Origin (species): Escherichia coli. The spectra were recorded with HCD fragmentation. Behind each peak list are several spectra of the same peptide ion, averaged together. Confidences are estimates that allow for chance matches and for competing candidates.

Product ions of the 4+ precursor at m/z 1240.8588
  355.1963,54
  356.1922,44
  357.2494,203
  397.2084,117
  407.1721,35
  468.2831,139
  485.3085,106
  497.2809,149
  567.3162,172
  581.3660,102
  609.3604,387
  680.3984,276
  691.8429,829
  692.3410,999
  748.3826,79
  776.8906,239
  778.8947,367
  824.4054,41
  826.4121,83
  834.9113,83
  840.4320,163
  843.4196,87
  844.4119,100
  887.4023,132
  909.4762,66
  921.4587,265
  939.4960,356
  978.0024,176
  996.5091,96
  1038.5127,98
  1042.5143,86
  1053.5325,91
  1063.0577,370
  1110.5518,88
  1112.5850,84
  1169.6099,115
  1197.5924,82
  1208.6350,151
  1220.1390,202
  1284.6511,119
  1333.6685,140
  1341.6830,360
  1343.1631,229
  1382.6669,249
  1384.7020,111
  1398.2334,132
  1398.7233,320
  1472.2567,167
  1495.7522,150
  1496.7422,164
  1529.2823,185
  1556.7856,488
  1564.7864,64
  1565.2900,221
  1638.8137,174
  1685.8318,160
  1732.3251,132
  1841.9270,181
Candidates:
* LPDAVIAC[Carbamidomethyl]VGGGSN[Deamidated]AIGMFADFIN[Deamidated]ETNVGLIGVEPGGHGIETGEHGAPLK (prob. 70%)
* LPDAVIAC[Carbamidomethyl]VGGGSNAIGMFADFIN[Deamidated]ETN[Deamidated]VGLIGVEPGGHGIETGEHGAPLK (prob. 20%)
* LPDAVIAC[Carbamidomethyl]VGGGSN[Deamidated]AIGMFADFINETN[Deamidated]VGLIGVEPGGHGIETGEHGAPLK (prob. 5%)
Positional isomers that this scan does not fully resolve.
Fragment annotation for the first candidate:
- y3, 357.2494
- b4, 397.2084
- int. GMFA, 407.1721
- y5-NH3, 468.2831
- y5, 485.3085
- int. PDAVIA, 567.3162
- a6, 581.3660
- b6, 609.3604
- b7, 680.3984
- y16^2, 778.8947
- y17-NH3^2, 834.9113
- b8, 840.4320
- y17^2, 843.4196
- y9, 909.4762
- y19^2, 921.4587
- b9, 939.4960
- y20^2, 978.0024
- b10, 996.5091
- y10, 1038.5127
- b11, 1053.5325
- y22^2, 1063.0577
- b12, 1110.5518
- y23^2, 1112.5850
- y24^2, 1169.6099
- b13, 1197.5924
- y12, 1208.6350
- y25^2, 1220.1390
- y26^2, 1284.6511
- y27-NH3^2, 1333.6685
- y14-H2O, 1384.7020
- y28^2, 1398.7233
- y29^2, 1472.2567
- b16, 1496.7422
- y16, 1556.7856
- y31^2, 1565.2900
- y32^2, 1638.8137
- y17, 1685.8318
- y19, 1841.9270